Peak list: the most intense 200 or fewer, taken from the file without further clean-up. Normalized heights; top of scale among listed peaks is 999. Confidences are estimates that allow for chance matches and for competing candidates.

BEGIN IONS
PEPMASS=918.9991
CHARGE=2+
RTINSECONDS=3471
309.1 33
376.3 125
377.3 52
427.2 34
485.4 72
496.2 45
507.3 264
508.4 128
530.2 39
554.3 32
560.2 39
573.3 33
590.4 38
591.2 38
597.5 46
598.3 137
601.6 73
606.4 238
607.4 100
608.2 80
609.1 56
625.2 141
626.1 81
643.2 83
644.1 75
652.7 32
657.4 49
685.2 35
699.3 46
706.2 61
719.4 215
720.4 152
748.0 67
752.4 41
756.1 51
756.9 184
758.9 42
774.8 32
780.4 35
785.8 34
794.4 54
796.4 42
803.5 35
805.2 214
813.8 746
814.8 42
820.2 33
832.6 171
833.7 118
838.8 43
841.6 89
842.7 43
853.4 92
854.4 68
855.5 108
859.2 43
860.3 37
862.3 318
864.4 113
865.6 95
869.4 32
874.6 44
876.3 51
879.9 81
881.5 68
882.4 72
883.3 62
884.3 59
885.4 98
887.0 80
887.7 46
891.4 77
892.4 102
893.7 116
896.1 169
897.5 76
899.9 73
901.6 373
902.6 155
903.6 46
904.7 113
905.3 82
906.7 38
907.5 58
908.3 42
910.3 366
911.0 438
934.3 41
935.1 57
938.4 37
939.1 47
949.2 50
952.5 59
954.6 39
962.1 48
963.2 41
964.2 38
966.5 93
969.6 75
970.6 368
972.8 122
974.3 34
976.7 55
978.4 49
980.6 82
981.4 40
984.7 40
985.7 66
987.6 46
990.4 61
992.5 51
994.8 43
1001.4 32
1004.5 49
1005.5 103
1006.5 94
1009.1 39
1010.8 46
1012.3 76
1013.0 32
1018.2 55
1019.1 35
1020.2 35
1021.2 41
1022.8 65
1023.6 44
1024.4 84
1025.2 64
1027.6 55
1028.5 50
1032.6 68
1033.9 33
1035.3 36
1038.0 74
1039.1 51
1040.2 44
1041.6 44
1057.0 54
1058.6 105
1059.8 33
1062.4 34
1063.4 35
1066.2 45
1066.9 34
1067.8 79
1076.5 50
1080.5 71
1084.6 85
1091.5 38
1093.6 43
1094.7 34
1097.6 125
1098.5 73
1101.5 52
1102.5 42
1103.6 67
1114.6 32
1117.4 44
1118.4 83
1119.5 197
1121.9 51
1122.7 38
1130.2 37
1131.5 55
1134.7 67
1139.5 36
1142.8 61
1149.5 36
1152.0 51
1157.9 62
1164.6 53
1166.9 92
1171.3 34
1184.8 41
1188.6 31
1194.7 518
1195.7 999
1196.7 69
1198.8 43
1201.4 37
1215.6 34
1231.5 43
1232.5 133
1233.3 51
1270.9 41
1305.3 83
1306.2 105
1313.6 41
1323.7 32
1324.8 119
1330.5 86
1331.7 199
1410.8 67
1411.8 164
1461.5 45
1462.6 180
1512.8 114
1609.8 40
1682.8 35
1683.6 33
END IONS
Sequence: NPNTSEPQHLLVMK[TMT6plex] - 99%
Chemical formula: C77[13C]4H134N21[15N]O24S
Theoretical neutral mass: 1835.9767 Da
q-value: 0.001
Residues the ladder does not order: none
Ions assigned: b3-NH3 = 309.1 | y1 = 376.3 | b4 = 427.2 | b5-H2O = 496.2 | y2 = 507.3 | y3 = 606.4 | y3 isotope = 607.4 | b6-H2O = 625.2 | b6 = 643.2 | y4 = 719.4 | y11^2+ = 756.9 | y12^2+ = 813.8 | y5 = 832.6 | y5 isotope = 833.7 | y13^2+ = 862.3 | precursor-H2O^2+ = 910.3 | y6 = 969.6 | b9 = 1005.5 | y7 = 1097.6 | y7 isotope = 1098.5 | b10-NH3 = 1101.5 | b10-NH3 isotope = 1102.5 | b10 = 1118.4 | y8 = 1194.7 | y9 = 1323.7 | b12 = 1330.5 | y10 = 1410.8

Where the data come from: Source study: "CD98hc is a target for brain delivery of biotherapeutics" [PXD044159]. The material is from Homo sapiens. The study engineers an Fc-based transport vehicle binding CD98hc (SLC3A2) to carry antibodies across the blood-brain barrier, and characterises its kinetics and biodistribution in knock-in mice and cynomolgus monkeys. These runs are TMT-multiplexed proteomics of isolated brain vessels (capillaries), likely used to profile membrane transporter targets such as CD98hc at the blood-brain barrier. The runs are two TMT sets, each split into 8 high-pH fractions. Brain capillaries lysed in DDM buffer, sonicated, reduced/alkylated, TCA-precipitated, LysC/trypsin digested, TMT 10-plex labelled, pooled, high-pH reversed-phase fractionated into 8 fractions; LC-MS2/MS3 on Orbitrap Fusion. Proteins were subjected to digestion with trypsin. Instrument: Orbitrap Fusion, CID. Fragment masses are of low resolution, good to about 0.5 m/z.